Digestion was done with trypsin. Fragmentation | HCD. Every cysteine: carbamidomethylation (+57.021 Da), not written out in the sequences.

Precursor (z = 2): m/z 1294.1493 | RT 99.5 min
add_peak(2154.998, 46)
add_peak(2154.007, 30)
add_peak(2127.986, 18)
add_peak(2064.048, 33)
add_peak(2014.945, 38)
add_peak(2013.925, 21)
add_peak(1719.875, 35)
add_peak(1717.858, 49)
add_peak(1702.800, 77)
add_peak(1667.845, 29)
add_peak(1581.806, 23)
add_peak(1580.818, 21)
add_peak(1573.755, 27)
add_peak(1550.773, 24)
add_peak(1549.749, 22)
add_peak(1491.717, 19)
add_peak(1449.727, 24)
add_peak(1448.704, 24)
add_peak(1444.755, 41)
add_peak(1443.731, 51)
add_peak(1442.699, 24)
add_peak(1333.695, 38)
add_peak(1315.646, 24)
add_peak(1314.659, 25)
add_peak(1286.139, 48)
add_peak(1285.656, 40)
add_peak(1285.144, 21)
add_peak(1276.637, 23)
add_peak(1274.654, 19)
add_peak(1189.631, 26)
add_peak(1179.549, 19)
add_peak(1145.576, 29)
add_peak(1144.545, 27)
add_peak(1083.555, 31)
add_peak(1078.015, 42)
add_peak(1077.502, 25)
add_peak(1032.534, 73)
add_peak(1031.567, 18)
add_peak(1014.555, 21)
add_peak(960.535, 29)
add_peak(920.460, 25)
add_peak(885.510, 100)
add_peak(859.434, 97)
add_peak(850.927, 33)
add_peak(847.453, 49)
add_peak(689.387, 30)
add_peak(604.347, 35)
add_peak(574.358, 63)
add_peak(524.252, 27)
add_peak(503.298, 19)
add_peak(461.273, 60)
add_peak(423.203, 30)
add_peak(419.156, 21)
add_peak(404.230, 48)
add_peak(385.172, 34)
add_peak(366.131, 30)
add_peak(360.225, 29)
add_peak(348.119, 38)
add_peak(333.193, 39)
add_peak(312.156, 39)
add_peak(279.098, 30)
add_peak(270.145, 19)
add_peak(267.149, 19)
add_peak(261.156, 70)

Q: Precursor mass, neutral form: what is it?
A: 2586.284 Da, obtained as 2 × (m/z − 1.00728).

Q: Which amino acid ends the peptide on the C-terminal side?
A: Lysine (K).

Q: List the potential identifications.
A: FFQTPEGLSHGIQMEPVDLTVNK - very high, 99%

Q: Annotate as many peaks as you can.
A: y2 261.156 | a2 267.149 | int(PVD) 312.156 | y3 360.225 | int(TPEG) 385.172 | b3 423.203 | y4 461.273 | b4 524.252 | y5 574.358 | y6 689.387 | y8 885.510 | b8 920.460 | y9 1014.555 | y19++ 1032.534 | b10 1144.545 | y10 1145.576 | parent-H2O++ 1285.144 | parent-NH3++ 1285.656 | b12 1314.659 | b13 1442.699 | y13 1443.731 | b14 1573.755 | y14 1580.818 | y15 1667.845 | b15 1702.800 | b18 2013.925 | b18 M+1 2014.945 | y19 2064.048

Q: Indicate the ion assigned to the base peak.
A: You are looking at y8 at m/z 885.510, which corresponds to the last 8 residues (PVDLTVNK), charge 1+.

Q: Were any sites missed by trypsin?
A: No missed sites.

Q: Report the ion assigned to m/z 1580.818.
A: The peak at m/z 1580.818 comes from y14, that is, the last 14 residues (HGIQMEPVDLTVNK), charge 1+.